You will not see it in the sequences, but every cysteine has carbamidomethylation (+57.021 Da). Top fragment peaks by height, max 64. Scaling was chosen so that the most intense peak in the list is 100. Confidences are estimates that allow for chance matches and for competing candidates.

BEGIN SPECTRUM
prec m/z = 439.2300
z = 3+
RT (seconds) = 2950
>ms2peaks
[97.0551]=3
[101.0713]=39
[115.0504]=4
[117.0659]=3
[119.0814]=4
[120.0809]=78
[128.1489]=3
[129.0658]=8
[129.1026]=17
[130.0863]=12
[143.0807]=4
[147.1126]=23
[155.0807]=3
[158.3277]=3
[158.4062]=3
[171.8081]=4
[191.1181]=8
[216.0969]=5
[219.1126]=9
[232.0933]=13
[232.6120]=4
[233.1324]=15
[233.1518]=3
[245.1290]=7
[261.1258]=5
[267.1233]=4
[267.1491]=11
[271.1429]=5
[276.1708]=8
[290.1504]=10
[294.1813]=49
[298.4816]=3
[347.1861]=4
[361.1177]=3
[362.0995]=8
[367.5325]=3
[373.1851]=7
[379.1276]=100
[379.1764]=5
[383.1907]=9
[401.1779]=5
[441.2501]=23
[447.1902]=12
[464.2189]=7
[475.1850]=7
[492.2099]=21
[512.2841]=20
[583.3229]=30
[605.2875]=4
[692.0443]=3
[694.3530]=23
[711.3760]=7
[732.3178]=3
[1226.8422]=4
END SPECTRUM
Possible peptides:
- TNM(diox)ILQAAFFK, good, 90%
Bond coverage: 9 of 10
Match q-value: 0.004
Protein's organism: Pseudoramibacter alactolyticus
Matched peaks: 101.0713 (imm(Q)) | 120.0809 (imm(F)) | 129.1026 (y1-H2O) | 130.0863 (y1-NH3) | 143.0807 (internal AA) | 147.1126 (y1) | 191.1181 (internal AF-CO) | 216.0969 (b2) | 219.1126 (internal AF) | 276.1708 (y2-H2O) | 290.1504 (internal AAF) | 294.1813 (y2) | 361.1177 (b3-H2O) | 362.0995 (b3-NH3) | 367.5325 (y9+++) | 379.1276 (b3) | 441.2501 (y3) | 464.2189 (a4) | 475.1850 (b4-NH3) | 492.2099 (b4) | 512.2841 (y4) | 583.3229 (y5) | 605.2875 (b5) | 694.3530 (y6-NH3) | 711.3760 (y6)

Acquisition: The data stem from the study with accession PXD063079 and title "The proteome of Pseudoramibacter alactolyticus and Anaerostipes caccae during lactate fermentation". The study covers Anaerostipes caccae and Pseudoramibacter alactolyticus. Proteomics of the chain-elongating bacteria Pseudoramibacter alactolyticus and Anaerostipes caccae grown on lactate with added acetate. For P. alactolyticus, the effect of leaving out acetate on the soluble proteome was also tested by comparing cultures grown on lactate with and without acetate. Mid-exponential cell pellets lysed by bead beating in deoxycholate/B-PER, TCA precipitation, reduction/alkylation, trypsin digestion, C18 tip cleanup; label-free nanoLC-MS/MS on Q Exactive, C18, positive mode, Top10 DDA. Sample details: material: cells; time: mid-exponential phase. The proteins were cleaved with trypsin. Acquisition details: instrument Q Exactive, fragmentation HCD.